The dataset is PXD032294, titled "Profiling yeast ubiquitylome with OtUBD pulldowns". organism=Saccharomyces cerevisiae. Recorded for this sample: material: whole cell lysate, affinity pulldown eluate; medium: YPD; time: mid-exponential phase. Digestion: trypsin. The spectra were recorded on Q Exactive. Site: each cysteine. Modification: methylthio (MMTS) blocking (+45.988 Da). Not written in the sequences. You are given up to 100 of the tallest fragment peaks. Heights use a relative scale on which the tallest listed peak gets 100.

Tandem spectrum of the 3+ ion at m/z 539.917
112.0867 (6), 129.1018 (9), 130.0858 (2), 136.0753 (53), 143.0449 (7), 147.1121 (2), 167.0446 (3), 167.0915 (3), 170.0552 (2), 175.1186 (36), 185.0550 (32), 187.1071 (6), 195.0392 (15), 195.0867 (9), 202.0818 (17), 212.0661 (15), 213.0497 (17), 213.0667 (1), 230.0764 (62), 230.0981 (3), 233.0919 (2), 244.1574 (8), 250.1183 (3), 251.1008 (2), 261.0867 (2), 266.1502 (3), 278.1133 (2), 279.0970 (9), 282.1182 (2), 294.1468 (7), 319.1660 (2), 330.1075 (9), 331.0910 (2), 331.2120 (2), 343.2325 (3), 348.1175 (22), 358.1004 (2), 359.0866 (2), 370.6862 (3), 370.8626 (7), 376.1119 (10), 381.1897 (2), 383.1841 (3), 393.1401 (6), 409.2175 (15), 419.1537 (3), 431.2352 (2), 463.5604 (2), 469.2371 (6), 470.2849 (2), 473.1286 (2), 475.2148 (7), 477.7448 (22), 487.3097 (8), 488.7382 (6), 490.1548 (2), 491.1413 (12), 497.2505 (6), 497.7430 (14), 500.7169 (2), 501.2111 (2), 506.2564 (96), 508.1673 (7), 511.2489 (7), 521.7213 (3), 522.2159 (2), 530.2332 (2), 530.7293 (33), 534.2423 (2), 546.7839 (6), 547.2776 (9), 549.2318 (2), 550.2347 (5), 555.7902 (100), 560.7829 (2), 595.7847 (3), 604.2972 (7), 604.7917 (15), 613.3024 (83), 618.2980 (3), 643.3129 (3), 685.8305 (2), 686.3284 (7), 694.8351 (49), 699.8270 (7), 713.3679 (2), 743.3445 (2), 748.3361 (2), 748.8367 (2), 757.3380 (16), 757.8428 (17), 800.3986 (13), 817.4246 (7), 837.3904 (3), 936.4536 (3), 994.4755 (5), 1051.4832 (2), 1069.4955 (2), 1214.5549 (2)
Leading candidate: DNYDVGHSNEGVRR
Confidence: 99%
Could also be: none
PTMs: none
Formula: C65H100N24O25
Intensity explained: 72%
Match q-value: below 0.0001
Source protein: Protein PAL1 (PAL1, Q05518)
Protein's organism: Saccharomyces cerevisiae
Observed mass: 1616.729 Da
Order not shown by the fragments: D1-N2, S8-E10, G11-R13
What each peak is: 175.1186 = y1+; 487.3097 = y4+; 244.1574 = y4++; 817.4246 = y7+; 409.2175 = y7++; 477.7448 = y8++; 506.2564 = y9++; 555.7902 = y10++; 613.3024 = y11++; 694.8351 = y12++; 463.5604 = y12+++; 230.0764 = b2+; 393.1401 = b3+; 508.1673 = b4+; 470.2849 = y4-NH3+; 713.3679 = y6-NH3+; 800.3986 = y7-NH3+; 469.2371 = y8-NH3++; 994.4755 = y9-NH3+; 497.2505 = y9-H2O++; 497.7430 = y9-NH3++; 546.7839 = y10-H2O++; 547.2776 = y10-NH3++; 604.2972 = y11-H2O++; 604.7917 = y11-NH3++; 685.8305 = y12-H2O++; 686.3284 = y12-NH3++; 743.3445 = y13-NH3++; 212.0661 = b2-H2O+; 213.0497 = b2-NH3+; 376.1119 = b3-NH3+; 490.1548 = b4-H2O+; 491.1413 = b4-NH3+; 202.0818 = a2+; 534.2423 = precursor-NH3+++; 167.0915 = internal GH-CO; 195.0867 = internal GH; 250.1183 = internal NY-CO; 251.1008 = internal YD-CO; 278.1133 = internal NY; 279.0970 = internal YD; 282.1182 = internal GHS; 381.1897 = internal VGHS; 112.0867 = R-NH3 immonium; 136.0753 = Y immonium